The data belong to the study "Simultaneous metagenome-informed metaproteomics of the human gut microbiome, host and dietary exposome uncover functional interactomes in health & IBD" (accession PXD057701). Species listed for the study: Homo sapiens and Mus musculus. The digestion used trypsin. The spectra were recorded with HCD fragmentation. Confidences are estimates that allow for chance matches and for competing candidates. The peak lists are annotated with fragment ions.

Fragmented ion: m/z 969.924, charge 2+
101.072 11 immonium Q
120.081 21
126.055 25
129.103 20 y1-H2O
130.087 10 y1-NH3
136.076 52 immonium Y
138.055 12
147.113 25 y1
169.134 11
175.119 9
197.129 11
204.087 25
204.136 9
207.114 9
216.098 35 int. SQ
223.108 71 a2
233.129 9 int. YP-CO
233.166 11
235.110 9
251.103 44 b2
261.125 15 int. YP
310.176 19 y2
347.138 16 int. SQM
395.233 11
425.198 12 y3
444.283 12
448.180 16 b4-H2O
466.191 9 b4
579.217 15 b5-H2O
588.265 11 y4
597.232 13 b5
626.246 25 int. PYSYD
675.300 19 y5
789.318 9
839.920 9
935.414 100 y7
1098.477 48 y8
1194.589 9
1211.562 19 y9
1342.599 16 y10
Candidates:
  SYSQMMLYPYSYDYK - confident, 99%
Mods: none; Elemental formula: C90H123N17O27S2; Cleavages seen: 11 of 14; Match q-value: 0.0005; Measured neutral mass: 1937.833 Da; Peptide ends: one end was not made by the enzyme; Residues whose order the peaks leave open: S1-Y2, S3-Q4, P9-Y10